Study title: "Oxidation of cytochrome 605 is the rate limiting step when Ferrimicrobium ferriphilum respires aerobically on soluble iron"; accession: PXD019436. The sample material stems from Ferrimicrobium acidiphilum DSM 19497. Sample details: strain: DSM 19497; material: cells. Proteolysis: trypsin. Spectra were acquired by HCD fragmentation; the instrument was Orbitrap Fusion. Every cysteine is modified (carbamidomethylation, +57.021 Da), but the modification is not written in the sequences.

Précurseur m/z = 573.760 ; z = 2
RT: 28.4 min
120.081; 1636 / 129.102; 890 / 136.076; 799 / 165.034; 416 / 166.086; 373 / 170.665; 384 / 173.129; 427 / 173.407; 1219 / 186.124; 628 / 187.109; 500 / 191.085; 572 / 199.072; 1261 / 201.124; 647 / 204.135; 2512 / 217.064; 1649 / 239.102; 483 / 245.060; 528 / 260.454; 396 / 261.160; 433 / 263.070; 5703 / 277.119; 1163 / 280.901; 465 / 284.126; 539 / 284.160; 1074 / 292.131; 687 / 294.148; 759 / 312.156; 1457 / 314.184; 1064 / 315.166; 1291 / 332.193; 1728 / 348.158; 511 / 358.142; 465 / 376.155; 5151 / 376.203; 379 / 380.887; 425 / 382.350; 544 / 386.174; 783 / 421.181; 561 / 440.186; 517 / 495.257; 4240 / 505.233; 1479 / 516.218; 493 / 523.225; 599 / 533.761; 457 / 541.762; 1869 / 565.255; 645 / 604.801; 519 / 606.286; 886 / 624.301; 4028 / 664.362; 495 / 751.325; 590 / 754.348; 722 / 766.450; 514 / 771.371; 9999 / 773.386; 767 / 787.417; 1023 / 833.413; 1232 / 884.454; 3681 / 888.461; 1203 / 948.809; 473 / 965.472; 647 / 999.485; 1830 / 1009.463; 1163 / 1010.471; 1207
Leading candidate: M(ox)DLFEYQGK
Match confidence: very high
PTMs: oxidation on M1 | Elemental formula: C51H75N11O17S | Explained intensity: 71% | Cleavages seen: 7 of 8 | Source protein: Succinate--CoA ligase [ADP-forming] subunit beta (sucC, A0A0D8FTE7) | Protein positions: 1-9 | Organism: Ferrimicrobium acidiphilum | Neutral mass: 1145.505 Da
Annotated peaks: imm. F at 120.081; y1-H2O at 129.102; imm. Y at 136.076; y2-H2O at 186.124; y2-NH3 at 187.109; b2-CH4SO at 199.072; y2 at 204.135; b2-H2O at 245.060; internal-LF at 261.160; b2 at 263.070; internal-FE at 277.119; internal-YQ at 292.131; b3-CH4SO at 312.156; y3-H2O at 314.184; y3-NH3 at 315.166; y3 at 332.193; a3 at 348.158; b3-H2O at 358.142; b3 at 376.155; internal-FEY at 440.186; y4 at 495.257; internal-DLFE at 505.233; b4 at 523.225; p-CH4SO^2+ at 541.762; y5-H2O at 606.286; y5 at 624.301; y6-NH3 at 754.348; y6 at 771.371; y7 at 884.454; y8 at 999.485